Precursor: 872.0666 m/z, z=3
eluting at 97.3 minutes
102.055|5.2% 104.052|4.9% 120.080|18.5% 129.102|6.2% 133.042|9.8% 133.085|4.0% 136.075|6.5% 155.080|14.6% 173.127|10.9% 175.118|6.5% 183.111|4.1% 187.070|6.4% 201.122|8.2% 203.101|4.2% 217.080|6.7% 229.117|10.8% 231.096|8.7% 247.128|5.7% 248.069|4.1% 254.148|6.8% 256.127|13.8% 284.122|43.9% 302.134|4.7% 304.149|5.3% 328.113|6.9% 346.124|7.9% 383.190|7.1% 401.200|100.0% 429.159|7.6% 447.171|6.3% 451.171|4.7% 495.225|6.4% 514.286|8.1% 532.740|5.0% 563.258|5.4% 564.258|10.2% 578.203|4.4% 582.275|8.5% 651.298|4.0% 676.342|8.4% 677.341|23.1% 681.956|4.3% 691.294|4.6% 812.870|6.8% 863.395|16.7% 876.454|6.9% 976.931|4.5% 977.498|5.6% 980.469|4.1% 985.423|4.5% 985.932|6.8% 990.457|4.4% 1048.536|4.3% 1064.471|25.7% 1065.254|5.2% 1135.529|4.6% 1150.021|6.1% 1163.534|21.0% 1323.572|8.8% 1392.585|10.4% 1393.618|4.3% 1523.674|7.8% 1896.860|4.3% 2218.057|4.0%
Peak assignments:
m/z 247.128: y2
m/z 304.149: y3
m/z 401.200: y4
m/z 514.286: y5
m/z 990.457: y9
m/z 451.171: b4
m/z 564.258: b5
m/z 677.341: b6
m/z 863.395: b8
m/z 1064.471: b11
m/z 532.740: b11++
m/z 1163.534: b12
m/z 582.275: b12++
m/z 1323.572: b13
m/z 1523.674: b15
m/z 812.870: b16++
m/z 985.423: b19++
m/z 229.117: y2-H2O
m/z 383.190: y4-H2O
m/z 495.225: b10-H2O++
m/z 1392.585: b14-H2O
m/z 155.080: internal-PG
m/z 173.127: internal-SI-CO
m/z 183.111: internal-SI-H2O
m/z 187.070: internal-GE
m/z 201.122: internal-SI
m/z 203.101: internal-TE-CO
m/z 217.080: internal-ES
m/z 231.096: internal-TE
m/z 248.069: internal-C[Carbamidomethyl]S
m/z 284.122: internal-PGE
m/z 328.113: internal-TED-H2O
m/z 346.124: internal-TED
m/z 447.171: internal-TEDT
m/z 102.055: immonium E
m/z 104.052: immonium M
m/z 133.042: immonium C(cam)
m/z 985.932: b19++ M+1
Top candidate: C[Pyro-carbamidomethyl]VAHLIGESGGVC[Carbamidomethyl]SITEDTMLPGEV
How sure: likely

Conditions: The sample under study is from Marchantia polymorpha. The protease used was trypsin. Instrument: Q Exactive Plus (fragmentation by HCD).